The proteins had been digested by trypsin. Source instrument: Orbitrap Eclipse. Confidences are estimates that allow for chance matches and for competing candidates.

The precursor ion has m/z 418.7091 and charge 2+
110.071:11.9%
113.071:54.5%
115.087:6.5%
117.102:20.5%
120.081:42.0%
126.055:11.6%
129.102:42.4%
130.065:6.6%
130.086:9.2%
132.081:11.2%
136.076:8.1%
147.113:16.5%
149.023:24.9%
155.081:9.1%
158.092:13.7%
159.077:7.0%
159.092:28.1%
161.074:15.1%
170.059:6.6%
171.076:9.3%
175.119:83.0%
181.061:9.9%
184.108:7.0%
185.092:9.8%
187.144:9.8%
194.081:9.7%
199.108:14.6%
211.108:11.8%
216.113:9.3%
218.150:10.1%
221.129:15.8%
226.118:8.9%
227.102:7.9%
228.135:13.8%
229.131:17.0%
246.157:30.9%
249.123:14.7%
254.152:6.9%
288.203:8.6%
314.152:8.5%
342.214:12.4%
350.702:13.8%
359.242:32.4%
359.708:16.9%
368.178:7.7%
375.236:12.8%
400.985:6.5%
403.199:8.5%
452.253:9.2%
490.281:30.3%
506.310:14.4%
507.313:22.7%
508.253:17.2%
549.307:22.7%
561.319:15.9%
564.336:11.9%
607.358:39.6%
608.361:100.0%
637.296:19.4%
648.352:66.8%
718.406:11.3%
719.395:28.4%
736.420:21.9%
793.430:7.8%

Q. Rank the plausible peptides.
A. GMSAMLAR
Probability: 99%
Next best: nothing close

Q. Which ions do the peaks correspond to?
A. 158.092 is y1-NH3; 161.074 is a2; 175.119 is y1; 229.131 is y2-NH3; 246.157 is y2; 342.214 is y3-NH3; 359.242 is y3; 490.281 is y4; 561.319 is y5; 648.352 is y6